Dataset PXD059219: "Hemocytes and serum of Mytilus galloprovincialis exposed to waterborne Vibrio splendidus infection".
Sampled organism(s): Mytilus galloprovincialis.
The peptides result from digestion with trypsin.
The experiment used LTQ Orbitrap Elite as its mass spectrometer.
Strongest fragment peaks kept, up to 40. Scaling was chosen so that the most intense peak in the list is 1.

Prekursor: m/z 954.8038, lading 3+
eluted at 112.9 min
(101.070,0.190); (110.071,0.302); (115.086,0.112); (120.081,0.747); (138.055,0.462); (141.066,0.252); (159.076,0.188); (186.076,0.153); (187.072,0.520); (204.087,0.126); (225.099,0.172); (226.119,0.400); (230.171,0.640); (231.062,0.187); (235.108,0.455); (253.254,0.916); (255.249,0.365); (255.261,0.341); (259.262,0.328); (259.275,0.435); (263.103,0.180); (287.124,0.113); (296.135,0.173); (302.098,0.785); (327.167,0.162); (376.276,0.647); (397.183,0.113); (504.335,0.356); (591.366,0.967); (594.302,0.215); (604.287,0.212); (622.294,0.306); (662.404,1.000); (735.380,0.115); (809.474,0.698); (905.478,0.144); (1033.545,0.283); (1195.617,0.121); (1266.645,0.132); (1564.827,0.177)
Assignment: ADDFDPQTASHIGLQAGSNQFASQK[+229.1629]
Conf.: 90%
Formula: C120[13C]4H189N34[15N]O43
Explained intensity: 67%
Bond coverage: 9 of 24
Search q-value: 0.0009
Annotation:
(101.070,0.190) imm(Q); (110.071,0.302) imm(H); (115.086,0.112) n/a; (120.081,0.747) imm(F); (138.055,0.462) n/a; (141.066,0.252) n/a; (159.076,0.188) a2; (186.076,0.153) n/a; (187.072,0.520) b2; (204.087,0.126) n/a; (225.099,0.172) internal SH; (226.119,0.400) internal PQ; (230.171,0.640) intact tag; (231.062,0.187) internal DD; (235.108,0.455) internal DF-CO; (253.254,0.916) n/a; (255.249,0.365) n/a; (255.261,0.341) n/a; (259.262,0.328) n/a; (259.275,0.435) n/a; (263.103,0.180) internal DF; (287.124,0.113) n/a; (296.135,0.173) internal ASH; (302.098,0.785) b3; (327.167,0.162) internal PQT; (376.276,0.647) y1; (397.183,0.113) internal TASH; (504.335,0.356) y2; (591.366,0.967) y3; (594.302,0.215) n/a; (604.287,0.212) n/a; (622.294,0.306) internal PQTASH; (662.404,1.000) y4; (735.380,0.115) n/a; (809.474,0.698) y5; (905.478,0.144) n/a; (1033.545,0.283) n/a; (1195.617,0.121) y9; (1266.645,0.132) n/a; (1564.827,0.177) y13